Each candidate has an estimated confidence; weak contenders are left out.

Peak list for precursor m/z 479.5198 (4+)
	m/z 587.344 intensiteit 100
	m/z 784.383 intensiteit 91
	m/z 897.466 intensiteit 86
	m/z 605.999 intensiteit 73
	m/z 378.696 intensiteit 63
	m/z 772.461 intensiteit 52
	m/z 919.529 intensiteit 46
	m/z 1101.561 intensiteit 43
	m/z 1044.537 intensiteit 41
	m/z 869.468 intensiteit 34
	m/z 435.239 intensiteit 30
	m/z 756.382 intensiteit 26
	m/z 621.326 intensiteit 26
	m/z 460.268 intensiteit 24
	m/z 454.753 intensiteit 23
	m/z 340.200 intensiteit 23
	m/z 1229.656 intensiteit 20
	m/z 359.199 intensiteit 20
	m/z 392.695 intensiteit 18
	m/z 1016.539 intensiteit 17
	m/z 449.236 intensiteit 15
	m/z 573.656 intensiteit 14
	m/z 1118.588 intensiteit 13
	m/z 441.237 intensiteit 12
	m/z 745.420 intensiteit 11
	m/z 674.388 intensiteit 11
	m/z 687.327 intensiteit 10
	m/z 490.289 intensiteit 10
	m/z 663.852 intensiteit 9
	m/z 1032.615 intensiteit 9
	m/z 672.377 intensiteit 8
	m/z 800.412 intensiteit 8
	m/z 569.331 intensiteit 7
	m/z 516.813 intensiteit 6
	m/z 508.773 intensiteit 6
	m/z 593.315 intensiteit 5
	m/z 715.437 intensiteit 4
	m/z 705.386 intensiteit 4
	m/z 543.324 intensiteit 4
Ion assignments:
490.289 → y4
587.344 → y5
715.437 → y6
772.461 → y7
919.529 → y8
460.268 → y8²⁺
1032.615 → y9
516.813 → y9²⁺
605.999 → y15³⁺
454.753 → y15⁴⁺
569.331 → y5-H2O
441.237 → internal-PIET
784.383 → internal-PGRFYY
Putative IDs:
- VPGRFYYLFGKPIETK [0.99]
PTMs: none
Molecular formula: C94H139N21O22
Bonds covered: 7 of 15
Taxon: Arabidopsis thaliana

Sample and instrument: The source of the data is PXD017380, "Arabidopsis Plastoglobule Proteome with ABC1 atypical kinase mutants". The material is from Arabidopsis thaliana. Digestion enzyme: trypsin. MS instrument: Q Exactive.